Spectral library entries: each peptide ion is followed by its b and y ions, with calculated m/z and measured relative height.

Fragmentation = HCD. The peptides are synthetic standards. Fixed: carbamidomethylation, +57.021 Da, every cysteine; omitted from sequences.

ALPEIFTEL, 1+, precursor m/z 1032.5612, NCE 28
185.13 4 b2
261.14 5 y2
282.18 6 b3
362.19 17 y3
411.22 87 b4
509.26 17 y4
524.31 71 b5
622.34 14 y5
671.38 45 b6
772.42 20 b7
848.44 100 y7
901.47 17 b8
961.52 1 y8

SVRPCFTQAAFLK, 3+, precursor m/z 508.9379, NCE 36
147.11 45 y1
172.11 2 b3^2
187.11 21 b2
260.20 45 y2
300.65 10 b5^2
339.20 2 y6^2
343.21 41 b3
374.18 8 b6^2
407.27 36 y3
424.71 21 b7^2
440.26 6 b4
478.30 34 y4
488.74 2 b8^2
549.34 61 y5
600.29 100 b5
669.85 9 y11^2
677.40 31 y6
747.36 40 b6
778.45 20 y7
848.41 16 b7
976.47 5 b8

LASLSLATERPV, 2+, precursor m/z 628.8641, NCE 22
118.09 2 y1
185.13 16 b2
215.14 23 y2
272.16 23 b3
371.24 7 y3
385.24 26 b4
472.28 14 b5
493.29 3 y9^2
500.28 9 y4
521.80 5 b10^2
536.80 9 y10^2
570.32 5 b11^2
572.32 9 y11^2
585.36 11 b6
601.33 37 y5
656.40 7 b7
672.37 52 y6
785.45 29 y7
872.48 100 y8
886.49 1 b9
985.57 7 y9
1042.59 12 b10
1072.60 13 y10
1143.64 2 y11

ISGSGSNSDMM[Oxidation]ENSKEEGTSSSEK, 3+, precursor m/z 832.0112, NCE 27
147.11 4 y1
201.12 45 b2
258.14 7 b3
345.18 12 b4
363.19 4 y3
402.20 2 b5
450.22 4 y4
537.25 5 y5
584.77 5 y11^2
603.27 4 b7
641.79 5 y12^2
695.32 11 y7
706.31 7 y13^2
771.31 4 b15^2
779.83 11 y14^2
805.33 7 b9
824.36 9 y8
845.35 16 y15^2
902.86 20 y16^2
946.38 46 y17^2
953.41 12 y9
1003.40 38 y18^2
1046.92 30 y19^2
1066.42 4 b21^2
1075.43 62 y20^2
1081.50 4 y10
1109.94 4 b22^2
1118.94 29 y21^2
1147.46 100 y22^2
1174.46 4 b23^2
1190.97 95 y23^2
1282.58 2 y12
1411.62 2 y13

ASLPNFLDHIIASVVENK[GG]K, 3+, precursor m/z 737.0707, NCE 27
147.11 1 y1
159.08 4 b2
272.16 2 b3
366.21 3 y5^2
389.25 2 y2
415.74 1 y6^2
459.26 2 y7^2
494.77 2 y8^2
498.25 2 b9^2
503.29 6 y3
554.79 5 b10^2
611.33 4 b11^2
630.32 1 b6
632.34 15 y4
676.39 2 y11^2
690.37 1 b13^2
731.40 34 y5
733.90 2 y12^2
790.44 4 y13^2
830.47 6 y6
863.98 4 y14^2
917.51 12 y7
921.00 7 y15^2
969.53 100 y16^2
988.54 17 y8
995.49 2 b9
1026.07 6 y17^2
1069.58 2 y18^2
1101.63 7 y9
1108.58 4 b10
1214.71 1 y10
1221.66 2 b11
1292.70 2 b12
1351.77 1 y11